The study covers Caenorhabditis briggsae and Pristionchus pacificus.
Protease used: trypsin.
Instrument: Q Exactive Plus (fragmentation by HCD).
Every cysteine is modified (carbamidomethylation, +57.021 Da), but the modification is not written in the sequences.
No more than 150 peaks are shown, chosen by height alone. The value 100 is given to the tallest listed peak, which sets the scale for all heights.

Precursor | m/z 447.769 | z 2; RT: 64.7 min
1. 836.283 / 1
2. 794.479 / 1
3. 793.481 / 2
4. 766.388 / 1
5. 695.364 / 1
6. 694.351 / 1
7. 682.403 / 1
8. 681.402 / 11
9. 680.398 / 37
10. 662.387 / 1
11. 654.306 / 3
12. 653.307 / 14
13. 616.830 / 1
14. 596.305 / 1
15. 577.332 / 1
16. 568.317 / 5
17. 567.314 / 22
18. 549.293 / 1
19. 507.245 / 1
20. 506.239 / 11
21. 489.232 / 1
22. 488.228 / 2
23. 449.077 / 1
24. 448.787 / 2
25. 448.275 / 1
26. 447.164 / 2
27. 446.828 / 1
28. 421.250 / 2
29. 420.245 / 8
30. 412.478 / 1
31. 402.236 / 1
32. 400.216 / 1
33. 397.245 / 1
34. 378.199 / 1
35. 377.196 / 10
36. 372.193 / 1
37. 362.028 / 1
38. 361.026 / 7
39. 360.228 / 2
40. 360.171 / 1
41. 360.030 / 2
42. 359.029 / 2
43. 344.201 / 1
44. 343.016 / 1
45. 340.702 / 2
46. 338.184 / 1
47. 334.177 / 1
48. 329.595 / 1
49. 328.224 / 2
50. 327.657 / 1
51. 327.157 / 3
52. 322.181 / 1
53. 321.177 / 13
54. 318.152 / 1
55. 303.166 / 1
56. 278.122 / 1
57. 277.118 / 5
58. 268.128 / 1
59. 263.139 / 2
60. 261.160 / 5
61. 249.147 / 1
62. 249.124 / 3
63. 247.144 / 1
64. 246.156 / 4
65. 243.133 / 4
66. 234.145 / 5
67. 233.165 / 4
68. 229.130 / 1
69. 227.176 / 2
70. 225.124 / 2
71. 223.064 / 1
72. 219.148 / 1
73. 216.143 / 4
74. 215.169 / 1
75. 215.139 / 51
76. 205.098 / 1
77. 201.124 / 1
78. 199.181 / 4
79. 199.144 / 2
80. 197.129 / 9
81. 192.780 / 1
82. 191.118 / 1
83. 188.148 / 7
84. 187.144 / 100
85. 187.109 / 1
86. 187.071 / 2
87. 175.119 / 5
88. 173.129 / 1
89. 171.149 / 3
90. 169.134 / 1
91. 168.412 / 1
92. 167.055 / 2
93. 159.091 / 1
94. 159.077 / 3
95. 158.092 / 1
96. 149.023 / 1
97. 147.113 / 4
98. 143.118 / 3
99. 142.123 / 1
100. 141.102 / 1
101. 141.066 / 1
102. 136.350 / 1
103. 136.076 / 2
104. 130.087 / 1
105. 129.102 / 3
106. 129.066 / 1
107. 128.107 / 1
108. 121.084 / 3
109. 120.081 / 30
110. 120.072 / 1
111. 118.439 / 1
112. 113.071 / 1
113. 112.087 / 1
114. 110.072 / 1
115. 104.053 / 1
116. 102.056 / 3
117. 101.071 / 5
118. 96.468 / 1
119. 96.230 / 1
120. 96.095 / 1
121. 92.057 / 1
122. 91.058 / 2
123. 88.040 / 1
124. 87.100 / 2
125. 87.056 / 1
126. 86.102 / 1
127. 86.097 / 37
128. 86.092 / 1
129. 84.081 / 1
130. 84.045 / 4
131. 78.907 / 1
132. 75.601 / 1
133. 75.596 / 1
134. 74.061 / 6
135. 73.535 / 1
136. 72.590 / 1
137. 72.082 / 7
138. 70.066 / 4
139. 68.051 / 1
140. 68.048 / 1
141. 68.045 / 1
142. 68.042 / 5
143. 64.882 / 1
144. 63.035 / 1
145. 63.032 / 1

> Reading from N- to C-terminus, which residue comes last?
Lysine [K].

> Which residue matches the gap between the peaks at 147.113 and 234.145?
Difference 87.032, in line with serine (S) (residue mass 87.032).

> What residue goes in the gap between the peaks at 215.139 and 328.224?
Difference 113.085, in line with leucine or isoleucine (L/I) (residue mass 113.084).

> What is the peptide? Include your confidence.
- TLIFVSSK (confidence 0.99)

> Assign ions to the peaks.
y_1 at 147.113 | y_2 at 234.145 | y_3 at 321.177 | y_4 at 420.245 | y_5 at 567.314 | y_6 at 680.398 | y_6^2 at 340.702 | y_7 at 793.481 | y_7^2 at 397.245 | b_2 at 215.139 | b_3 at 328.224 | y_1-H2O at 129.102 | y_1-NH3 at 130.087 | y_3-H2O at 303.166 | y_4-H2O at 402.236 | y_6-H2O at 662.387 | b_2-H2O at 197.129 | a_1 at 74.061 | a_2 at 187.144 | internal VS at 187.109 | internal LI-CO at 199.181 | internal FV-CO at 219.148 | internal LI at 227.176 | internal IF-CO at 233.165 | internal FV at 247.144 | internal IF at 261.160 | internal FVS at 334.177 | internal IFV at 360.228 | imm V at 72.082 | imm K-NH3 at 84.081 | imm L/I at 86.097 | imm F at 120.081 | imm L/I 13C at 87.100 | imm F 13C at 121.084 | a_2 13C at 188.148 | b_2 13C at 216.143 | y_3 13C at 322.181 | y_4 13C at 421.250 | y_5 13C at 568.317 | y_6 13C at 681.402 | y_6 13C2 at 682.403 | y_7 13C at 794.479

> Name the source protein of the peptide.
RNA helicase (WBGene00100404, A0A2A6BNM1, Pristionchus pacificus), residues 650 to 657 (shared; other genes: 2).

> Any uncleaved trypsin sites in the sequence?
Count: 0.

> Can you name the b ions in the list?
b2 and b3.

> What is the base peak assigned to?
The peak at m/z 187.144 is the ion a_2, which here means the first 2 residues (TL), charge 1+, minus CO.